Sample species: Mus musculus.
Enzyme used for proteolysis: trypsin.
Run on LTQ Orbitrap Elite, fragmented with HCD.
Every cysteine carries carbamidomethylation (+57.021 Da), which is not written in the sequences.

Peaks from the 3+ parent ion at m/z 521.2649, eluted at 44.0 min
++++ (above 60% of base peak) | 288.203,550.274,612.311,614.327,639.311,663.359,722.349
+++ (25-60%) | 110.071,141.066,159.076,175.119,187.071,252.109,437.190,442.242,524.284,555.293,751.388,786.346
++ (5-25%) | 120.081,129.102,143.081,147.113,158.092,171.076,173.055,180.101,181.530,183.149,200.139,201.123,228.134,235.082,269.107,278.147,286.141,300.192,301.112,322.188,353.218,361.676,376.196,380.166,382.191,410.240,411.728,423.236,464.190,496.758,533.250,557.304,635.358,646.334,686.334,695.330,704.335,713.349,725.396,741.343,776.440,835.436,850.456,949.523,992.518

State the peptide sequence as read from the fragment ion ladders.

Neutral mass 1560.773 Da (precursor m/z 521.2649, 3+).

y ions read from the C-terminal end; the starting point is water plus a proton (19.018):
y1 175.119: +156.101 = R
y2 322.188: +147.069 = F
y3 423.236: +101.048 = T
y4 524.284: +101.048 = T
y5 639.311: +115.027 = D
y6 786.346: +147.035 = M(+15.99)
Remainder from the last y ion to MH+: 775.43 = a gap that this step does not resolve

The b series goes from the N-terminus, and its starting value is a proton (1.007):
b2 252.109: +251.102 = maybe H + N; order not shown
b3 380.166: +128.057 = Q
b4 437.190: +57.024 = G
b5 550.274: +113.084 = L/I
b6 663.359: +113.085 = L/I
b7 776.440: +113.081 = L/I

These singly charged ions give only part of the sequence: <251.102>QGLLLM(+15.99)DTTFR. Each L may be isoleucine.

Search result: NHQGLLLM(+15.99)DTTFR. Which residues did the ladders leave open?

251.102: NH, 251.102 by calculation
Calculated mass 1560.772 Da; observed 1560.773 Da.

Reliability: very strong
Fragment assignments: b5 (550.274) | y5 (639.311) | b6 (663.359) | y6-CH4SO (722.349) | y4 (524.284) | b2 (252.109) | y6 (786.346) | y1 (175.119) | Imm-H (110.071) | b4 (437.190) | b7 (776.440) | y3 (423.236) | y7-CH4SO (835.436) | b2-NH3 (235.082) | b6-NH3 (646.334) | y2 (322.188) | b5-NH3 (533.250) | Imm-F (120.081) | b3 (380.166) | y1-NH3 (158.092)
Probable second peptide in the scan: GENLSLVVHGPGDIR (3+, m/z 521.61): b2 (187.071) | y2 (288.203) | b3 (301.112) | y5 (557.304) | y6 (614.327) | y7 (751.388) | y8 (850.456) | y9 (949.523)